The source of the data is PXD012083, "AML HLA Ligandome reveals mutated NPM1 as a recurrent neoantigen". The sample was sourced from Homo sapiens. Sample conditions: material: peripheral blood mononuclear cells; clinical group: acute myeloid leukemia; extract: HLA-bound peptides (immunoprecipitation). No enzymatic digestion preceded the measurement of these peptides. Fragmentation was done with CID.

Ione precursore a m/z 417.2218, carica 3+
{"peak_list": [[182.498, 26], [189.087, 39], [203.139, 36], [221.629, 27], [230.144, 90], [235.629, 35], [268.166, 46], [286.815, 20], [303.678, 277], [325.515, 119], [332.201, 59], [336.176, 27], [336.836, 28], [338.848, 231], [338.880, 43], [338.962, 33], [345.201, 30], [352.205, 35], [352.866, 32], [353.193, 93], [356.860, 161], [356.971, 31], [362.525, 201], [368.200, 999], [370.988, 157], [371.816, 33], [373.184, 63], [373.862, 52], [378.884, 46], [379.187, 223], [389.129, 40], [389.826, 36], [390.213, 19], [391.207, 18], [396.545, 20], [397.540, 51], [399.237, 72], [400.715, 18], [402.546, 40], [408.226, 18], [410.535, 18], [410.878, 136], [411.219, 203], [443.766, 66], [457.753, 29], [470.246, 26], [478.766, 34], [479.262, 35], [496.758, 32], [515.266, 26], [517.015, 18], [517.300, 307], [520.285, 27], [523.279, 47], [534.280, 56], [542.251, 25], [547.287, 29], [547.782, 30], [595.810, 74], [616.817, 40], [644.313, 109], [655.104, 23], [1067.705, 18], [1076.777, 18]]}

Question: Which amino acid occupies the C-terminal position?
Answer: Phenylalanine, written F.

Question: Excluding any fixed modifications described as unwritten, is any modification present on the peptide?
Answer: None to report.

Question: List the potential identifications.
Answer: RTWAERRQF
Certainty: 0.95

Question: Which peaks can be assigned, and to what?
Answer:
- y4 2+, 303.678
- y5 2+, 368.200
- b6 2+, 400.715
- p-H2O 3+, 411.219
- b7-NH3 2+, 470.246
- b7 2+, 478.766
- y7 2+, 496.758
- b4, 515.266
- b8-NH3 2+, 534.280
- y8 2+, 547.287
- b5, 644.313